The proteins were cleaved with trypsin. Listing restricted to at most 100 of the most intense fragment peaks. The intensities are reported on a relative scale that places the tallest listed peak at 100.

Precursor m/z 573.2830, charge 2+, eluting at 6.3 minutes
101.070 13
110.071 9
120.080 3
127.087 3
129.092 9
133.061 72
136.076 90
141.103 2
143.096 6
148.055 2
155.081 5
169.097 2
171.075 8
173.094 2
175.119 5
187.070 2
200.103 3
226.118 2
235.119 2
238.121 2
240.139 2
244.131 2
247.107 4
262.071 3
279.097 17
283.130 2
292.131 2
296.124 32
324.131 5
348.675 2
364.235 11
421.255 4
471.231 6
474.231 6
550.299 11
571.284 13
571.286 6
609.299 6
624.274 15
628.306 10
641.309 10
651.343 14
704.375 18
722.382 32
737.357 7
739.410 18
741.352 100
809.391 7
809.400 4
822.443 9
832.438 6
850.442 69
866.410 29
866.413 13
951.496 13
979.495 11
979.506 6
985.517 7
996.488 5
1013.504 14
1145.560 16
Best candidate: LIHGETAQYN
How sure: 99%
Modified residues: none | Precursor error: +0.1 ppm | Cleavages seen: 7 of 9 | Observed mass: 1144.551 Da
Ion assignments:
  101.07 imm Q
  110.07 imm H
  133.06 y1
  136.08 imm Y
  187.07 internal-GE
  200.10 internal-AQ
  279.10 y2-NH3
  292.13 internal-QY
  296.12 y2
  324.13 internal-HGE
  364.24 b3
  421.26 b4
  550.30 b5
  651.34 b6
  704.38 b7-H2O
  722.38 b7
  822.44 a8
  832.44 b8-H2O
  850.44 b8
  996.49 b9-NH3
  1013.50 b9
  1145.56 precursor